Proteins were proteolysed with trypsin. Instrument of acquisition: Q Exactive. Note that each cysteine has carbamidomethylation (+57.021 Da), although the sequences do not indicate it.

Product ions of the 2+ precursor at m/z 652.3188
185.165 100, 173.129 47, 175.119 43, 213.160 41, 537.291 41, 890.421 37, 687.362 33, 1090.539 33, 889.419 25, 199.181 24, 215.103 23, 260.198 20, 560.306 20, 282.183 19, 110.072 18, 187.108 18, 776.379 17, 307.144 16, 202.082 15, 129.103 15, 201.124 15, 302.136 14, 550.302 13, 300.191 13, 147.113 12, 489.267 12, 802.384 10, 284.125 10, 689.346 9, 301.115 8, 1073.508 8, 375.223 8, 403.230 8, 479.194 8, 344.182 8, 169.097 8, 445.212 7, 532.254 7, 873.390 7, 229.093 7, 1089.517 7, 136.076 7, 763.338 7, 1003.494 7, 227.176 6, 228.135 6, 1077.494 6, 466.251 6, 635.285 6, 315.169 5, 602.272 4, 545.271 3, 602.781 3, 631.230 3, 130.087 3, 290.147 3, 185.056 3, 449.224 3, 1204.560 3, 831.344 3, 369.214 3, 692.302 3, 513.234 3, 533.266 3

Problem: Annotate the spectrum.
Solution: 175.119 y(1); 290.147 y(2); 403.230 y(3); 550.302 y(4); 687.362 y(5); 344.182 y(5) 2+; 802.384 y(6); 889.419 y(7); 445.212 y(7) 2+; 545.271 y(9) 2+; 1204.560 y(10); 602.781 y(10) 2+; 215.103 b(2); 302.136 b(3); 533.266 y(4)-NH3; 284.125 b(3)-H2O; 187.108 a(2); 110.072 imm(H)

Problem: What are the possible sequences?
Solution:
1. VDSLSDHFIDR [99%]